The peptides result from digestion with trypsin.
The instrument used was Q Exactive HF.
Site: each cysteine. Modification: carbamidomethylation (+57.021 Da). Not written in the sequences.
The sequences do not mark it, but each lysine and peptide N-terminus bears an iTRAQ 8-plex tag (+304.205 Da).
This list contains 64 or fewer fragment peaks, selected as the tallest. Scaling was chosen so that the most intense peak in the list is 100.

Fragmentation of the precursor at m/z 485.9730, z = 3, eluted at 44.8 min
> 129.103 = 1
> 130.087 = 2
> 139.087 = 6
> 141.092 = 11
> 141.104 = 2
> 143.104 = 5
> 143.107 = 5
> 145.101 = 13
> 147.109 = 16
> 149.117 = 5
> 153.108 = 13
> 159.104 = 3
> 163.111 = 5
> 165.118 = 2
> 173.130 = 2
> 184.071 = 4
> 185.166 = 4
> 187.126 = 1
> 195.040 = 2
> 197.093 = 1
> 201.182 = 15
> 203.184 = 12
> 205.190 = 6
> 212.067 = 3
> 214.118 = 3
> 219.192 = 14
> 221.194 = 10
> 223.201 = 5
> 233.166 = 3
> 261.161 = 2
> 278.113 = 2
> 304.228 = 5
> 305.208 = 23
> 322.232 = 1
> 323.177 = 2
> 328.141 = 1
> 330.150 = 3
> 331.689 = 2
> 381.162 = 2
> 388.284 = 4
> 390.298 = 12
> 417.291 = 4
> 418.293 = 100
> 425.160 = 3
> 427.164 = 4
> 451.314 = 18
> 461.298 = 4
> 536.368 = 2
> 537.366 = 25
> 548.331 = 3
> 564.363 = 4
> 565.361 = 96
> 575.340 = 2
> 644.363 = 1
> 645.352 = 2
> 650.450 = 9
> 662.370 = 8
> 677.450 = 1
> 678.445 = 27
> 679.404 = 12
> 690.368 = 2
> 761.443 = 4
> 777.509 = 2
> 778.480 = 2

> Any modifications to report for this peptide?
No modifications to list.

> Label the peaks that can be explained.
418.293	b(1)
565.361	b(2)
678.445	b(3)
537.366	a(2)
305.208	tag ion
451.314	y(1)
679.404	y(3)
390.298	a(1)
650.450	a(3)
662.370	y(3)-NH3
761.443	y(4)-NH3
548.331	y(2)-NH3
214.118	int(VN)
777.509	b(4)
331.689	y(3)-NH3²⁺

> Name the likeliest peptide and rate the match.
LFLVNNK
ID confidence: 90%